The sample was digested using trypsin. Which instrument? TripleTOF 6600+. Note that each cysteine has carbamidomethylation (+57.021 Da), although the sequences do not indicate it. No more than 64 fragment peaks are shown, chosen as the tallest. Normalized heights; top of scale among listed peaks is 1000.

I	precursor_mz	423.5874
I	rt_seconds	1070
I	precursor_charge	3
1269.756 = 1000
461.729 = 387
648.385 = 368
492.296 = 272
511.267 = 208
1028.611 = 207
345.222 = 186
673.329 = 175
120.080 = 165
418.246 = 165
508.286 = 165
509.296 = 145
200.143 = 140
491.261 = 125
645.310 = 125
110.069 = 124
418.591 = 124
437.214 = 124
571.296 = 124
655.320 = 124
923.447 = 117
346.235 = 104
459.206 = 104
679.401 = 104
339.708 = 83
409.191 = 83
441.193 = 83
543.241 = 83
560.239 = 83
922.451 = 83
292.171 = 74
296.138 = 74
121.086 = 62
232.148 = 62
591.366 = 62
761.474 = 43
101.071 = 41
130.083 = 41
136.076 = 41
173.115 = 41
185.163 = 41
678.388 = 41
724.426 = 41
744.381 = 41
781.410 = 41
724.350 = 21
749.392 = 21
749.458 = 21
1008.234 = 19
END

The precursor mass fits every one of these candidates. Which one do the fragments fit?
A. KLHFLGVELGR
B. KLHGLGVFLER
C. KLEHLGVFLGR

Choose C, KLEHLGVFLGR.

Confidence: 99%
Interpreted peaks:
* 345.222 = y(3)
* 173.115 = y(3)++
* 492.296 = y(4)
* 591.366 = y(5)
* 648.385 = y(6)
* 761.474 = y(7)
* 508.286 = b(4)
* 678.388 = b(6)
* 491.261 = b(4)-NH3
* 437.214 = EHLG internal
* 110.069 = immonium H
* 120.080 = immonium F